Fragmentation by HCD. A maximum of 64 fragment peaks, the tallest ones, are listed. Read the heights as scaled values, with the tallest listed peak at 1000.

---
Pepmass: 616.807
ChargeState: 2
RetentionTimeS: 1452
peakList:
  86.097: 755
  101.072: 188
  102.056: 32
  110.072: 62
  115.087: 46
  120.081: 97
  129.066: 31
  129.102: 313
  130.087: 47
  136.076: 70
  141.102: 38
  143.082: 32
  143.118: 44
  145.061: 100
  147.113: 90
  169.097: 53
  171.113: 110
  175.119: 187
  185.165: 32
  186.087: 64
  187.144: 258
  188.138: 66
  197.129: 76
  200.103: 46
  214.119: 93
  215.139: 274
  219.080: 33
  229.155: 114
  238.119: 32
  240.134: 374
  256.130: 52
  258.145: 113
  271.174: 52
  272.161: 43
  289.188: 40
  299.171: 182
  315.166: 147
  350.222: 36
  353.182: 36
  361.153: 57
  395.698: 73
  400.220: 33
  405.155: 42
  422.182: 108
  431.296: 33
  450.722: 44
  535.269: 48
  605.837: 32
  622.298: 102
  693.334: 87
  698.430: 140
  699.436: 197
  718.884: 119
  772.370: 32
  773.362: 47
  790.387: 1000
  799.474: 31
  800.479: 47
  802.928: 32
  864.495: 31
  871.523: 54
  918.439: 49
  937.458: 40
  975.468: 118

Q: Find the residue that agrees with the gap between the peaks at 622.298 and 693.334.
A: The gap equals 71.036 and corresponds to alanine (A), which has a residue mass of 71.037.

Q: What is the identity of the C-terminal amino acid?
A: Arginine, written R.

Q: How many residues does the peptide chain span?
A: The peptide has 11 residues.

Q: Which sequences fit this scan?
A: (+43.01)-TLGQPASISC(+57.02)R (almost certain)

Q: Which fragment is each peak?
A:
mz,ion
86.097,immonium L/I
101.072,immonium Q
141.102,int PA-CO
143.118,int LG-CO
145.061,b1
169.097,int PA
171.113,int LG
175.119,y1
186.087,int GQ
238.119,int PAS-H2O
240.134,b2-H2O
256.130,int PAS
258.145,b2
272.161,int ASI
299.171,int LGQ
315.166,b3
361.153,int ISC(+57.02)
395.698,y7^2+
405.155,y3-NH3
422.182,y3
450.722,y8-H2O^2+
535.269,y4
622.298,y5
693.334,y6
772.370,y7-H2O
773.362,y7-NH3
790.387,y7
918.439,y8
975.468,y9

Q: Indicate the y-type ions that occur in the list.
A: y1, y3, y4, y5, y6, y7, y8 and y9.

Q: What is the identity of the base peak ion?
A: At m/z 790.387: y7, corresponding to the last 7 residues (PASISCR), charge 1+.